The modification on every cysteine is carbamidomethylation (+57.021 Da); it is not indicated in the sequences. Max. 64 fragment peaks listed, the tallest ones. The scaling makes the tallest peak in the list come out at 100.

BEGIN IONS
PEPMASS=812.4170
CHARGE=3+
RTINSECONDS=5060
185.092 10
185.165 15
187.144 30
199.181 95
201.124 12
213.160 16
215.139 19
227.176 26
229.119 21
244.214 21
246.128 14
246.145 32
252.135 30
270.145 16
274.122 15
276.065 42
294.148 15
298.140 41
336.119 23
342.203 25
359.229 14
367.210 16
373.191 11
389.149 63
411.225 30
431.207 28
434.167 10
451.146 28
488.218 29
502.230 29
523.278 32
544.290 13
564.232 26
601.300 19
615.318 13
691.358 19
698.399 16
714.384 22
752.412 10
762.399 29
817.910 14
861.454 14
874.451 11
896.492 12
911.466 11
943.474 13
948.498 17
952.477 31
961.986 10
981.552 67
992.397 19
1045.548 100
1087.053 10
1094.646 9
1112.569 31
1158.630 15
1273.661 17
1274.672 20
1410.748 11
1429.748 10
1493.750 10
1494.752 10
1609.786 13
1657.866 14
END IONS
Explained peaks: y2 (294.148), y3 (431.207), y4 (544.290), y5 (691.358), y6 (762.399), y8 (948.498), y9 (1045.548), y9²⁺ (523.278), y10 (1158.630), y11 (1273.661), y13 (1493.750), b2 (227.176), b3 (342.203), b4 (502.230), b5 (615.318), b6 (714.384), y3-CH4SO (367.210), y6-CH4SO (698.399), y6-NH3²⁺ (373.191), y9-CH4SO (981.552), y13-CH4SO (1429.748), y15-CH4SO (1657.866), a2 (199.181), internal DGY (336.119), internal IDC (389.149), internal DGYD (451.146), internal DCIV (488.218), y11 iso1 (1274.672), y13 iso1 (1494.752)
Call: IIDCIVLDGYDLPSVAFLHM[+15.9949]K
How sure: confident
Elemental formula: C111H175N25O32S2; Cleavages seen: 15 of 20; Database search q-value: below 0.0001; Protein: Cleavage and polyadenylation specificity factor subunit, putative (EHI_106110, C4M386); Observed mass: 2434.229 Da; Residues whose order the peaks leave open: L7-D8, G9-Y10, S14-V15, M20-K21

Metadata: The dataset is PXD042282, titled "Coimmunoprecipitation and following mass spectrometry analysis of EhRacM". Biological source: Entamoeba histolytica HM-1:IMSS. Sample conditions: strain: HM-1:IMSS; material: trophozoites; genotype: HA-EhRacM overexpression; treatment: DSP crosslinking; medium: BIS medium; extract: anti-HA co-immunoprecipitation eluate. Proteolysis: trypsin. Measured on Orbitrap Fusion Lumos.